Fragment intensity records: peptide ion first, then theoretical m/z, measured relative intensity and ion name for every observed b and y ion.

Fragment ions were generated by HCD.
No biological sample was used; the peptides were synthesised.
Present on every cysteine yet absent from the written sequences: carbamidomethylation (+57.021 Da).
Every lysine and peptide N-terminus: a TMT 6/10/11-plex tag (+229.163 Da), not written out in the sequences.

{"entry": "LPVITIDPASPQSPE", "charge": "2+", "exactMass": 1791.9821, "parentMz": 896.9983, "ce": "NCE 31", "ms2": [[1548.883,0.030,"b13"],[1461.851,0.030,"b12"],[1236.740,0.330,"b10"],[1149.708,0.150,"b9"],[1078.671,0.020,"b8"],[981.618,0.710,"b7"],[927.405,0.010,"y9"],[866.591,0.220,"b6"],[812.378,0.060,"y8"],[753.507,0.170,"b5"],[652.460,0.220,"b4"],[644.289,0.090,"y6"],[557.257,0.490,"y5"],[539.375,0.120,"b3"],[460.204,0.020,"y4"],[440.307,0.010,"b2"],[343.254,0.200,"b1"],[332.145,0.380,"y3"],[245.113,1.000,"y2"],[148.060,0.020,"y1"]]}

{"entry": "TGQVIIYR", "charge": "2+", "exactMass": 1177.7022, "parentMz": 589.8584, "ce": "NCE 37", "ms2": [[848.499,0.320,"y7"],[841.534,0.380,"b6"],[728.450,0.840,"b5"],[663.419,0.080,"y5"],[615.366,1.000,"b4"],[564.350,0.100,"y4"],[516.298,0.550,"b3"],[451.266,0.070,"y3"],[388.239,0.090,"b2"],[338.182,0.090,"y2"],[331.218,0.090,"b1"],[175.119,0.830,"y1"]]}

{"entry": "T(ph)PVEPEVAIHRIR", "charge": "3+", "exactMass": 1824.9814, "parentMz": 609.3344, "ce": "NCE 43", "ms2": [[1318.759,0.040,"y11"],[1219.691,0.050,"y10"],[1090.648,0.250,"y9"],[993.595,0.040,"y8"],[962.443,0.030,"b6"],[765.484,0.170,"y6"],[736.348,0.210,"b4"],[708.410,0.320,"y12++"],[694.447,0.110,"y5"],[659.883,0.060,"y11++"],[610.349,0.200,"y10++"],[607.305,0.120,"b3"],[581.363,0.250,"y4"],[545.828,0.930,"y9++"],[508.237,0.070,"b2"],[497.301,0.070,"y8++"],[432.780,0.440,"y7++"],[411.184,0.460,"b1"],[383.246,0.170,"y6++"],[347.727,0.090,"y5++"],[291.185,0.150,"y4++"],[288.203,0.260,"y2"],[175.119,1.000,"y1"]]}

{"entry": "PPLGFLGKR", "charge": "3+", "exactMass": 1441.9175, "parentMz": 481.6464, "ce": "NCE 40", "ms2": [[1116.709,1.000,"y8"],[1019.656,0.180,"y7"],[911.555,0.040,"b7"],[906.572,0.320,"y6"],[854.534,0.070,"b6"],[849.551,0.060,"y5"],[741.450,0.390,"b5"],[702.482,0.090,"y4"],[594.381,0.870,"b4"],[589.398,0.120,"y3"],[558.858,0.670,"y8++"],[537.360,0.160,"b3"],[532.377,0.010,"y2"],[510.332,0.080,"y7++"],[453.790,0.090,"y6++"],[425.279,0.030,"y5++"],[424.276,0.030,"b2"],[351.745,0.060,"y4++"],[327.223,0.190,"b1"],[295.203,0.040,"y3++"],[266.692,0.020,"y2++"],[175.119,0.510,"y1"]]}

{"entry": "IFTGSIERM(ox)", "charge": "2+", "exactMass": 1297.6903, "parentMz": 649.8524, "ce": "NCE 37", "ms2": [[977.551,0.824,"b7"],[956.451,0.187,"y8"],[848.508,0.517,"b6"],[735.424,1.000,"b5"],[708.334,0.044,"y6"],[648.392,0.319,"b4"],[591.370,0.231,"b3"],[567.329,0.374,"b8++"],[490.323,0.297,"b2"],[343.254,0.593,"b1"],[322.154,0.088,"y2"],[166.053,0.165,"y1"]]}

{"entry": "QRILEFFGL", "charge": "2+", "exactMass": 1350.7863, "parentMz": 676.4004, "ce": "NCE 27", "ms2": [[1220.699,0.020,"b8"],[1163.677,0.080,"b7"],[1016.609,0.130,"b6"],[994.572,0.020,"y8"],[869.541,0.090,"b5"],[740.498,0.070,"b4"],[627.414,0.030,"b3"],[610.853,0.660,"b8++"],[582.342,1.000,"b7++"],[514.330,0.040,"b2"],[508.808,0.390,"b6++"],[483.260,0.050,"y4"],[435.274,0.400,"b5++"],[370.753,0.070,"b4++"],[358.229,0.040,"b1"],[336.192,0.200,"y3"],[189.123,0.170,"y2"],[132.102,0.050,"y1"]]}

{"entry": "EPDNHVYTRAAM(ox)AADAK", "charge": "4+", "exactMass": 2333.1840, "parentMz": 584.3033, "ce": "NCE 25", "ms2": [[886.933,0.020,"b14++"],[851.414,0.030,"b13++"],[822.394,0.040,"b5"],[815.896,0.020,"b12++"],[756.906,0.410,"y12++"],[707.372,1.000,"y11++"],[706.860,0.040,"b10++"],[704.414,0.030,"y5"],[685.335,0.190,"b4"],[659.333,0.060,"y16+++"],[653.646,0.020,"b16+++"],[633.377,0.050,"y4"],[629.967,0.180,"b15+++"],[625.840,0.080,"y10++"],[591.624,0.180,"b14+++"],[588.640,0.470,"y14+++"],[575.316,0.050,"y9++"],[571.292,0.410,"b3"],[567.945,0.160,"b13+++"],[562.340,0.250,"y3"],[550.626,0.080,"y13+++"],[544.266,0.070,"b12+++"],[542.767,0.030,"b7++"],[461.747,0.200,"y7++"],[461.235,0.420,"b6++"],[447.313,0.150,"y2"],[411.701,0.600,"b5++"],[376.276,0.120,"y1"],[359.213,0.040,"b1"],[317.192,0.020,"y4++"],[281.674,0.020,"y3++"]]}

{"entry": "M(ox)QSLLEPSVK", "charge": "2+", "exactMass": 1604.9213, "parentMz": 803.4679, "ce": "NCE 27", "ms2": [[1230.660,0.100,"b9"],[1229.730,0.130,"y9"],[1131.592,0.030,"b8"],[1101.672,0.140,"y8"],[1014.640,0.080,"y7"],[947.507,0.440,"b6"],[901.556,0.230,"y6"],[818.464,0.140,"b5"],[788.472,0.260,"y5"],[705.380,0.130,"b4"],[659.429,1.000,"y4"],[592.296,0.060,"b3"],[562.376,0.040,"y3"],[505.264,0.080,"b2"],[475.344,0.060,"y2"],[377.206,0.100,"b1"],[376.276,0.340,"y1"]]}

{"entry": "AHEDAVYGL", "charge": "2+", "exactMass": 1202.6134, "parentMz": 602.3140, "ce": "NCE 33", "ms2": [[1015.505,0.010,"b7"],[852.441,0.160,"b6"],[753.373,0.160,"b5"],[682.336,0.060,"b4"],[567.309,0.010,"b3"],[536.767,0.020,"b8++"],[508.256,0.010,"b7++"],[438.266,0.030,"b2"],[426.724,0.200,"b6++"],[377.190,1.000,"b5++"],[352.187,0.090,"y3"],[341.672,0.350,"b4++"],[189.123,0.070,"y2"],[132.102,0.030,"y1"]]}